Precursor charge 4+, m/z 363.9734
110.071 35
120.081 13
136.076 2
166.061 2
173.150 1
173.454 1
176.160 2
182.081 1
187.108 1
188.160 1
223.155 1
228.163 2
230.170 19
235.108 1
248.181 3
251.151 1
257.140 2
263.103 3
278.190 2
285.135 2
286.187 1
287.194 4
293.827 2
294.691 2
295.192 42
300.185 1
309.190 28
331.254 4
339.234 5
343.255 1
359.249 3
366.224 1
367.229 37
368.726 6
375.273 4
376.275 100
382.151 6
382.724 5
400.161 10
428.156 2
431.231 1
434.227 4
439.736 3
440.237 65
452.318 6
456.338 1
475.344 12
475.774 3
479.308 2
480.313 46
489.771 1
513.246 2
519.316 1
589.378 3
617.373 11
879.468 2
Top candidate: (+229.16)-HIHFDVVK(+229.16)
Probability: 99%
Chemical formula: C63[13C]8H111N15[15N]2O15
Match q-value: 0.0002
Precursor neutral mass: 1451.864 Da
What each peak is:
y1+ +K(+229.16)	376.275
y2+ +V	475.344
b1+ +(+229.16)-H	367.229
b2+ +I	480.313
b3+ +H	617.373
b3++	309.190
b4++ +F	382.724
b5+ +D	879.468
b5++	440.237
b5+++	293.827
b6++ +V	489.771
y1-NH3+	359.249
b3-H2O++	300.185
b5-H2O++	431.231
a1+	339.234
a2+	452.318
a3+	589.378
int. IH-CO	223.155
int. FD-CO	235.108
int. IH	251.151
int. HF-CO	257.140
int. FD	263.103
int. HF	285.135
int. HFD	400.161
int. IHFD	513.246
immonium H	110.071
immonium F	120.081
tag ion	230.170

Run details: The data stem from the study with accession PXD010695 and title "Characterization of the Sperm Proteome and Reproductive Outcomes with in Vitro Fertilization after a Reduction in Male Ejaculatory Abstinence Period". The sample comes from Homo sapiens. Conditions of this sample: material: sperm from semen; clinical group: normal. Digestion enzyme: trypsin. Run on Orbitrap Fusion, fragmented with HCD.